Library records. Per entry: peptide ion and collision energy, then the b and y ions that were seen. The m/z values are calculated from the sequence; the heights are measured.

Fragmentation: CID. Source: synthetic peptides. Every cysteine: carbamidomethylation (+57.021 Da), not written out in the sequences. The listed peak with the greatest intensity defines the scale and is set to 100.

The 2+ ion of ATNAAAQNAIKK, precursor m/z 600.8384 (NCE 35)
275.208 | 20 [y2];
287.135 | 13 [b3];
351.219 | 1 [y6(2+)];
358.172 | 25 [b4];
386.737 | 2 [y7(2+)];
388.292 | 40 [y3];
422.256 | 11 [y8(2+)];
429.209 | 9 [b5];
457.775 | 26 [y9(2+)];
459.329 | 9 [y4];
514.796 | 100 [y10(2+)];
565.320 | 52 [y11(2+)];
573.372 | 34 [y5];
628.305 | 8 [b7];
701.430 | 53 [y6];
742.348 | 7 [b8];
772.468 | 81 [y7];
813.385 | 12 [b9];
843.505 | 93 [y8];
914.542 | 25 [y9];
926.469 | 22 [b10];
1028.585 | 16 [y10];
1054.564 | 7 [b11]

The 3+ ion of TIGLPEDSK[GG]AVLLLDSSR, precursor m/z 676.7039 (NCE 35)
215.139 | 8 [b2];
262.151 | 3 [y2];
272.160 | 12 [b3];
345.693 | 1 [y6(2+)];
349.183 | 8 [y3];
385.245 | 18 [b4];
402.235 | 2 [y7(2+)];
464.210 | 36 [y4];
482.297 | 1 [b5];
528.272 | 1 [b9(2+)];
563.791 | 4 [b10(2+)];
577.294 | 45 [y5];
608.356 | 1 [y10(2+)];
611.340 | 4 [b6];
613.325 | 15 [b11(2+)];
651.872 | 3 [y11(2+)];
690.378 | 29 [y6];
709.386 | 1 [y12(2+)];
726.367 | 23 [b7];
773.907 | 6 [y13(2+)];
782.951 | 25 [b14(2+)];
803.462 | 18 [y7];
813.399 | 5 [b8];
822.434 | 97 [y14(2+)];
840.464 | 8 [b15(2+)];
878.976 | 3 [y15(2+)];
883.980 | 8 [b16(2+)];
902.531 | 4 [y8];
907.486 | 100 [y16(2+)];
927.496 | 2 [b17(2+)];
973.568 | 2 [y9];
1055.537 | 1 [b9];
1126.574 | 2 [b10];
1225.642 | 2 [b11]

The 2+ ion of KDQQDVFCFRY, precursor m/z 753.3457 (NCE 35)
244.129 | 9 [b2];
308.140 | 2 [b5(2+)];
338.182 | 12 [y2];
372.188 | 7 [b3];
485.251 | 18 [y3];
500.246 | 4 [b4];
503.726 | 1 [y7(2+)];
567.755 | 2 [y8(2+)];
584.758 | 1 [b9(2+)];
615.273 | 43 [b5];
631.785 | 3 [y9(2+)];
645.281 | 56 [y4];
662.809 | 65 [b10(2+)];
689.298 | 4 [y10(2+)];
714.342 | 20 [b6];
792.350 | 100 [y5];
861.410 | 13 [b7];
891.418 | 90 [y6];
1006.445 | 57 [y7];
1021.441 | 7 [b8];
1134.504 | 29 [y8];
1168.509 | 6 [b9];
1262.562 | 30 [y9];
1377.589 | 49 [y10]

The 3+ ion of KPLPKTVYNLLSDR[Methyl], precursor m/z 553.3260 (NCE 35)
189.135 | 9 [y1];
226.155 | 11 [b2];
304.162 | 9 [y2];
309.184 | 1 [y5(2+)];
339.239 | 19 [b3];
382.755 | 3 [b7(2+)];
391.194 | 57 [y3];
436.292 | 3 [b4];
447.738 | 4 [y7(2+)];
464.287 | 7 [b8(2+)];
497.272 | 2 [y8(2+)];
504.278 | 100 [y4];
521.308 | 13 [b9(2+)];
547.796 | 68 [y9(2+)];
564.387 | 7 [b5];
577.850 | 26 [b10(2+)];
611.843 | 9 [y10(2+)];
617.362 | 36 [y5];
634.392 | 20 [b11(2+)];
660.370 | 78 [y11(2+)];
665.434 | 2 [b6];
677.908 | 3 [b12(2+)];
716.912 | 26 [y12(2+)];
731.405 | 23 [y6];
735.422 | 15 [b13(2+)];
764.503 | 8 [b7];
765.438 | 94 [y13(2+)];
894.468 | 14 [y7];
927.566 | 5 [b8];
993.536 | 2 [y8];
1041.609 | 1 [b9];
1094.584 | 4 [y9];
1319.732 | 1 [y11]

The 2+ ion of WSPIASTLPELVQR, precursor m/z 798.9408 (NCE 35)
303.178 | 3 [y2];
402.246 | 3 [y3];
484.255 | 4 [b4];
515.330 | 4 [y4];
555.293 | 9 [b5];
557.317 | 2 [y10(2+)];
642.325 | 5 [b6];
644.373 | 9 [y5];
662.385 | 100 [y12(2+)];
705.901 | 4 [y13(2+)];
741.425 | 99 [y6];
743.372 | 5 [b7];
854.509 | 23 [y7];
856.456 | 21 [b8];
955.557 | 15 [y8];
1042.589 | 32 [y9];
1082.552 | 1 [b10];
1113.626 | 21 [y10];
1195.636 | 2 [b11];
1226.710 | 2 [y11];
1294.704 | 3 [b12];
1323.763 | 4 [y12];
1422.763 | 1 [b13]